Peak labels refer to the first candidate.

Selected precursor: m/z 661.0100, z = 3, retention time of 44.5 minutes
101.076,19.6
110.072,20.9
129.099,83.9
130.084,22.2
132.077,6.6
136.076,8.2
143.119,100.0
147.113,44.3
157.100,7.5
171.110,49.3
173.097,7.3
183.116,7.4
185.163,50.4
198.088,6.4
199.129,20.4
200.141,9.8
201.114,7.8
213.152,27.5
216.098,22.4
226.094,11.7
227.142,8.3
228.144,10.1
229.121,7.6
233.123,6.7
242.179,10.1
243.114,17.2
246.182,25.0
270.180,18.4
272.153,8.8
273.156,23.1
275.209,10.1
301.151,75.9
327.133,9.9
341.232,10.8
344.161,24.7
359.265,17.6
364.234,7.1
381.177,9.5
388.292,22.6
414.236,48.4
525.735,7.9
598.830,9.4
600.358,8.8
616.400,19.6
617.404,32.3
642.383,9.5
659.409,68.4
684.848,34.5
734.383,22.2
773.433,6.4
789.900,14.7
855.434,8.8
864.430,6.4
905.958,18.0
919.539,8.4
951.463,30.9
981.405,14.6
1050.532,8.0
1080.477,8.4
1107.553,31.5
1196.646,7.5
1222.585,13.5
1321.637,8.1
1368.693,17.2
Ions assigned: 147.113 -> y1, 275.209 -> y2, 388.292 -> y3, 919.539 -> y7, 1196.646 -> y9, 598.830 -> y9(2+), 1368.693 -> y11, 684.848 -> y11(2+), 734.383 -> y12(2+), 855.434 -> y14(2+), 905.958 -> y15(2+), 171.110 -> b2, 130.084 -> y1-17, 789.900 -> y13-17(2+), 143.119 -> a2, 136.076 -> immonium Y
Top hit: AVTNQVGDNYYRPDLKK
Confidence in the match: 99%
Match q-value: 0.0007

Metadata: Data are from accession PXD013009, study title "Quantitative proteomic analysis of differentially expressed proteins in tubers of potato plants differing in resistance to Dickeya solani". Species: Solanum tuberosum. The sample: material: tuber tissue. Proteins were cut into peptides with trypsin. The mass spectrometer was Q Exactive.